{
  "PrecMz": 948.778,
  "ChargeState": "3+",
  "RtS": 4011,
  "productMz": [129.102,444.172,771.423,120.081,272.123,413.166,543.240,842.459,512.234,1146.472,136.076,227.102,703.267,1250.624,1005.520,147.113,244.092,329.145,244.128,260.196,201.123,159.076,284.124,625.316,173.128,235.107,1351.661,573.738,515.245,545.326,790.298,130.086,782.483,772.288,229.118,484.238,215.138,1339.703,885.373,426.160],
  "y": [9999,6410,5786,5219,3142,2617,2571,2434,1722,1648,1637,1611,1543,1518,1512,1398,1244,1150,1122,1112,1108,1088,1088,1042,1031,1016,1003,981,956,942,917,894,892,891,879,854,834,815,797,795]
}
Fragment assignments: [(147.113, "y1+ +K"), (260.196, "y2+ +L"), (545.326, "y5+ +GEV"), (771.423, "y7+ +PE"), (842.459, "y8+ +A"), (1005.520, "y9+ +Y"), (1250.624, "y12+ +GST"), (1351.661, "y13+ +T"), (272.123, "b2+ +[+57.0215]-VD"), (329.145, "b3+ +G"), (444.172, "b4+ +D"), (543.240, "b5+ +V"), (703.267, "b6+ +C[+57.0215]"), (790.298, "b7+ +S"), (1146.472, "b10+ +LNE"), (130.086, "y1-NH3+"), (426.160, "b4-H2O+"), (772.288, "b7-H2O+"), (885.373, "b8-H2O+"), (129.102, "a1+"), (244.128, "a2+"), (515.245, "a5+"), (159.076, "internal TG"), (173.128, "internal SL-CO"), (201.123, "internal SL"), (215.138, "internal IT"), (227.102, "internal PE"), (229.118, "internal EV"), (235.107, "internal FS"), (244.092, "internal NE"), (284.124, "internal PEG"), (413.166, "internal PEGE"), (512.234, "internal PEGEV"), (625.316, "internal PEGEVL"), (120.081, "imm. F"), (136.076, "imm. Y")]
Ranked matches:
1. [+57.0215]-VDGDVC[+57.0215]SLNEFSITGSTYAPEGEVLK [75%]
2. another sequence or form [25%]
Measured neutral mass: 2843.312 Da

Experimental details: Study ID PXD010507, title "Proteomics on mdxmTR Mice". The sample analysed here came from Mus musculus. Muscle homogenised in ammonium bicarbonate, desalted, RapiGest denaturation, TCEP reduction, iodoacetamide alkylation, overnight trypsin digestion; nano-LC (Ultimate 3000, 120 min) on Q Exactive, DDA top-10, HCD NCE 30. Recorded for this sample: strain: mdxmTR; material: skeletal muscle. Cleaved with trypsin. Instrument of acquisition: Q Exactive.